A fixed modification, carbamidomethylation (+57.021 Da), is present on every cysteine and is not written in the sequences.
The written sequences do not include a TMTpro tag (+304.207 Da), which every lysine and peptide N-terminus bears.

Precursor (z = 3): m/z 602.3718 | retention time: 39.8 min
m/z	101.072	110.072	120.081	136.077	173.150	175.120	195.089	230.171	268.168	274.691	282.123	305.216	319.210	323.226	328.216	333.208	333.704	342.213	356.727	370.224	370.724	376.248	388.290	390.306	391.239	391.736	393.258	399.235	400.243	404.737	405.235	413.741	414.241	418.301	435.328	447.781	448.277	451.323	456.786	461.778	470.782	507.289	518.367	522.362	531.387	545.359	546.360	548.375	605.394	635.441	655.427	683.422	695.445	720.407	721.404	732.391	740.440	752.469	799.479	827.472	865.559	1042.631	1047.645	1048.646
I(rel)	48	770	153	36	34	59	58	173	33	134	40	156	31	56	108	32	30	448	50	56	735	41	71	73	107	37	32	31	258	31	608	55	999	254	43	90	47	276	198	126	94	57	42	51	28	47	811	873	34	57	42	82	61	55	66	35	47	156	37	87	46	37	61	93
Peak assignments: 451.32 [y(1) +K]; 548.38 [y(2) +P]; 274.69 [y(2) 2+]; 695.45 [y(3) +F]; 752.47 [y(4) +G]; 865.56 [y(5) +L]; 418.30 [b(1) +L]; 546.36 [b(2) +Q]; 683.42 [b(3) +H]; 342.21 [b(3) 2+]; 740.44 [b(4) +G]; 370.72 [b(4) 2+]; 827.47 [b(5) +S]; 414.24 [b(5) 2+]; 470.78 [b(6) 2+ +I]; 1048.65 [y(7)-NH3]; 333.21 [b(3)-H2O 2+]; 333.70 [b(3)-NH3 2+]; 405.24 [b(5)-H2O 2+]; 461.78 [b(6)-H2O 2+]; 390.31 [a(1)]; 518.37 [a(2)]; 655.43 [a(3)]; 799.48 [a(5)]; 195.09 [int(HG)]; 282.12 [int(HGS)]; 101.07 [imm Q]; 110.07 [imm H]; 120.08 [imm F]; 305.22 [whole tag]
Likeliest peptide: LQHGSILGFPK - 0.99
Error: +4.4 ppm; Explained intensity: 77%; Cleavages seen: 10 of 10; Protein match: Glutamate dehydrogenase 1, mitochondrial (Glud1, P26443); Species: Mus musculus; Measured neutral mass: 1804.094 Da; Order taken from the database: none

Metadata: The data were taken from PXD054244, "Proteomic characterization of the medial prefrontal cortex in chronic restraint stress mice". Derived from Mus musculus. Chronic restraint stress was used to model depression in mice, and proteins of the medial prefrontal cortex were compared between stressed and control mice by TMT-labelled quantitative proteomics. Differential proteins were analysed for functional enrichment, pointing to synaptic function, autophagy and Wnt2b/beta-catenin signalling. Experimental condition: material: medial prefrontal cortex. The enzyme used for digestion was trypsin. Acquired on Orbitrap Fusion Lumos.